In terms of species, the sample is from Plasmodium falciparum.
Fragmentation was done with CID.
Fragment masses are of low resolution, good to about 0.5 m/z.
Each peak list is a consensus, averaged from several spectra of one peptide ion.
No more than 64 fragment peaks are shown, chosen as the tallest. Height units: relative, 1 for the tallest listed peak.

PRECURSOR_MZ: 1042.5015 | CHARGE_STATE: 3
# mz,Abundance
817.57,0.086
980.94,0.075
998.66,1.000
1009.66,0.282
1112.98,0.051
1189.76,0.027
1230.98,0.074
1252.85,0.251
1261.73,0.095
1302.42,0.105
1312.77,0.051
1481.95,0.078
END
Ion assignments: {"y22++": 1252.85, "y23++": 1302.42, "b12-NH3+": 1261.73, "b22-H2O++": 1189.76, "p-H3PO4+++": 1009.66}
Assignment: QGSLHVGDEILEINGTNVTNHS[+79.9663]VDQLQK
Conf.: unlikely, 20%
Lower-ranked matches: QGSLHVGDEILEINGTNVT[+79.9663]NHSVDQLQK (unlikely, 15%); QGSLHVGDEILEINGT[+79.9663]NVTNHSVDQLQK (unlikely, 15%); QGS[+79.9663]LHVGDEILEINGTNVTNHSVDQLQK (unlikely, 10%)
The fragments leave the site open.